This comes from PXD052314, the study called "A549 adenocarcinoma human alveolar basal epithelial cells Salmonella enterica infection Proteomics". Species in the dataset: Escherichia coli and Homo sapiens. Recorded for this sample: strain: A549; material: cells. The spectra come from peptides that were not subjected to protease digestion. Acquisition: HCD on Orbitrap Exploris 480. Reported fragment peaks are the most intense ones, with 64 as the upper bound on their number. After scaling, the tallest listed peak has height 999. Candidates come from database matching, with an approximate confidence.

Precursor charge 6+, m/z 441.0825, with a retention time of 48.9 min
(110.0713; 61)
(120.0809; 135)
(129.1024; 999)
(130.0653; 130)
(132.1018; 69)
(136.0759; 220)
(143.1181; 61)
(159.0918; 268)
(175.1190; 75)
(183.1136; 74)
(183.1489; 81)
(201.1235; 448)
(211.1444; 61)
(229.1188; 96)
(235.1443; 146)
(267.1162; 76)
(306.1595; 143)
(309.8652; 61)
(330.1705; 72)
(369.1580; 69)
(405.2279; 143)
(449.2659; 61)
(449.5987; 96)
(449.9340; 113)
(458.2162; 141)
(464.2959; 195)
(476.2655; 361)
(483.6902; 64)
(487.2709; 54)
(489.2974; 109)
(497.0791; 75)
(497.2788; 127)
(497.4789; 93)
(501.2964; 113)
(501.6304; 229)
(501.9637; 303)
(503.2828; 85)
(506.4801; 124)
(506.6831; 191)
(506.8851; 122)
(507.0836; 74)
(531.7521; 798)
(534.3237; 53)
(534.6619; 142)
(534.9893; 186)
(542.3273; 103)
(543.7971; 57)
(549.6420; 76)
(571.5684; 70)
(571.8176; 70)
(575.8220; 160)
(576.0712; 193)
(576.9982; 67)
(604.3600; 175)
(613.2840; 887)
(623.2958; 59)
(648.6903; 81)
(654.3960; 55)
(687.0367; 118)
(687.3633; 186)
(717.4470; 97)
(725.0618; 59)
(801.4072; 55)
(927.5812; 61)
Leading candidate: LDIKLDSEDKDKEGKPLLKAVMR
Reliability: 90%
PTMs: none
Monoisotopic mass: 2640.4520 Da
Precursor error: -0.3 ppm
Share of listed intensity explained: 20%
Backbone bonds with an ion: 10 of 22
From protein: Elongation factor 2 (EEF2, P13639)
Taxon: Homo sapiens
Measured neutral mass: 2640.451 Da
Fragment assignments: 201.1235 a2, 476.2655 y4, 464.2959 y8++, 604.3600 y5, 405.2279 y3, 306.1595 y2, 687.0367 y18+++, 717.4470 y6, 229.1188 b2, 648.6903 y17+++, 175.1190 y1, 309.8652 y8+++, 927.5812 y8